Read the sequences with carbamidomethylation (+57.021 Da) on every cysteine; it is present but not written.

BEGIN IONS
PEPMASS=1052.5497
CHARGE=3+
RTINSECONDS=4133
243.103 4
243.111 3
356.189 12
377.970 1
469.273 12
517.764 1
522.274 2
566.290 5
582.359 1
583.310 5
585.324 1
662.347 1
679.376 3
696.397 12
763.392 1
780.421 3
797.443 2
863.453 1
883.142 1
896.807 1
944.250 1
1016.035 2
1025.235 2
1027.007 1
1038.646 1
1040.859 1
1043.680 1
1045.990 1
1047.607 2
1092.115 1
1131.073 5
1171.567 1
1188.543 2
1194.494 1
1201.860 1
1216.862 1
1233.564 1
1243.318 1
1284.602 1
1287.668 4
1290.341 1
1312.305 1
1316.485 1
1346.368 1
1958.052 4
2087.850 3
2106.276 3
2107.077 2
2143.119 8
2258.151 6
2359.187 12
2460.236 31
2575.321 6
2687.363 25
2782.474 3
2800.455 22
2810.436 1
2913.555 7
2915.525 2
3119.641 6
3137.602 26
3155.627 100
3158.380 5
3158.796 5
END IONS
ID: NQILNLTTDNANILLQIDNARLAADDFR - probable
Elemental formula: C135H223N41O46 | Mass error: -3.1 ppm | Intensity explained: 71% | Bond coverage: 10 of 27 | Taxon: Homo sapiens | Precursor neutral mass: 3154.627 Da | Residues the ladder does not order: N1-Q2, N10-A11, N12-N19, A20-R28
Peak annotations: 243.111 [b2], 356.189 [b3], 469.273 [b4], 517.764 [y9^2], 566.290 [b5-NH3], 583.310 [b5], 679.376 [b6-NH3], 696.397 [b6], 780.421 [b7-NH3], 797.443 [b7], 1171.567 [y21-NH3^2], 1958.052 [y17], 2143.119 [y19], 2258.151 [y20], 2359.187 [y21], 2460.236 [y22], 2687.363 [y24], 2782.474 [y25-H2O], 2800.455 [y25], 2913.555 [y26], 3155.627 [precursor]

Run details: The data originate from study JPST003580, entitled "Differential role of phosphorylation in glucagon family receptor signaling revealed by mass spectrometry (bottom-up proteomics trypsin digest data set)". Source species: Homo sapiens. Recorded for this sample: strain: FreeStyle 293-F; material: cells; treatment: glucagon (1-29); dose: 1 µM; time: 10 min. The proteins were cleaved with trypsin.